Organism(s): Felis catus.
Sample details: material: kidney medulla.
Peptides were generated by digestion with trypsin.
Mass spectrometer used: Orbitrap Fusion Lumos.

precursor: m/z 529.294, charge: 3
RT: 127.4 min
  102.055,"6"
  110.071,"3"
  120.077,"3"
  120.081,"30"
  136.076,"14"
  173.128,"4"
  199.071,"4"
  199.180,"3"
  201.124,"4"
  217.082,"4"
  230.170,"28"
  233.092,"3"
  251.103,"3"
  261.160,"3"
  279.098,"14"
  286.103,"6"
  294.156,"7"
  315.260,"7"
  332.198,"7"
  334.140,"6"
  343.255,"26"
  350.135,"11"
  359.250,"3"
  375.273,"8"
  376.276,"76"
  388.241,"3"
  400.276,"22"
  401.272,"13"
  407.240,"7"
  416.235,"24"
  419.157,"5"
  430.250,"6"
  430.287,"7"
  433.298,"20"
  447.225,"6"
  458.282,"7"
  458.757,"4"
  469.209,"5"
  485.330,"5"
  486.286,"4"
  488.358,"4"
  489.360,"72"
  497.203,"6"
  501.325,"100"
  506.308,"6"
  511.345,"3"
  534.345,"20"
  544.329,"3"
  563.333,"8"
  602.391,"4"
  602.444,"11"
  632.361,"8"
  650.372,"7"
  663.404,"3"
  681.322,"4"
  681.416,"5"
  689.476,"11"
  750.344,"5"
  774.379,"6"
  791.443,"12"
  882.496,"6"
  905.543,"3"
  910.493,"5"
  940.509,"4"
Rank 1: YDAFLASESLIK(tmt), firm
PTMs: a TMT 6/10/11-plex tag on K12; Calculated monoisotopic mass: 1584.8602 Da; Intensity explained: 43%; Bonds covered: 8 of 11; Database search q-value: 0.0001; Organism: Felis catus; Measured neutral mass: 1584.860 Da; Order taken from the database: Y1-D2, L5-A6, S7-E8
Fragment matches: imm E = 102.055, imm F = 120.081, imm Y = 136.076, whole tag = 230.170, a2 = 251.103, b2 = 279.098, internal-AFL = 332.198, internal-DAF = 334.140, b3 = 350.135, y1-17 = 359.250, y1 = 376.276, internal-DAFL = 447.225, a4 = 469.209, y2 = 489.360, b4 = 497.203, y3 = 602.444, b6 = 681.322, y4 = 689.476, b7-18 = 750.344, y6 = 905.543